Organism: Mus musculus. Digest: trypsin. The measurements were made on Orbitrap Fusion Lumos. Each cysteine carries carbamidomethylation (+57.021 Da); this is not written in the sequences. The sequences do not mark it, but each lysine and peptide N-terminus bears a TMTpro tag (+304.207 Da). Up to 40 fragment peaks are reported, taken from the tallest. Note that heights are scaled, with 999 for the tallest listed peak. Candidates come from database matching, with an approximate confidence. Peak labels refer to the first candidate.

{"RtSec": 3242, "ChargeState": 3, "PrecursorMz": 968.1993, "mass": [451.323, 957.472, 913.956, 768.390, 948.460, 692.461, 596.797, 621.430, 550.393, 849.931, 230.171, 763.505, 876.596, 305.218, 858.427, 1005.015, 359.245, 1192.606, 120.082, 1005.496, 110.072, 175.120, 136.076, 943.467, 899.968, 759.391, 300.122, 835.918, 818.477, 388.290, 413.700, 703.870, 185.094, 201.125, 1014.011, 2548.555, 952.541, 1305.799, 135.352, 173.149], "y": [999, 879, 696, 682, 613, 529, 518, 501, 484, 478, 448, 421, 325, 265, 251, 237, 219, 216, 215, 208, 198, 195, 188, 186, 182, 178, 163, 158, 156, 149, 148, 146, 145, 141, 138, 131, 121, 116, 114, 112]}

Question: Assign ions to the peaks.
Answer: imm. Y = 136.076, int SI = 201.125, intact tag = 305.218, y1 = 451.323, y2 = 550.393, b7²⁺ = 596.797, y3 = 621.430, y4 = 692.461, b9²⁺ = 703.870, b10-H2O²⁺ = 759.391, y5 = 763.505, b10²⁺ = 768.390, b11²⁺ = 849.931, y6 = 876.596, b12²⁺ = 913.956, b13-H2O²⁺ = 948.460, b13²⁺ = 957.472, b14-H2O²⁺ = 1005.015, b14-NH3²⁺ = 1005.496, b14²⁺ = 1014.011, b7 = 1192.606

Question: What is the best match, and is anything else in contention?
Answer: VWSRDEDITEYQSILAAAVK
Reliability: very strong

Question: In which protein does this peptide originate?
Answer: Glutathione S-transferase kappa 1 (Gstk1, Q9DCM2), residues 125 to 144.

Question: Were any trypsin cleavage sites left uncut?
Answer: Missed after R4; count 1.

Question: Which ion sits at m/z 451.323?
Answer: The ion observed at m/z 451.323 is y1. It represents the last residue (K), charge 1+.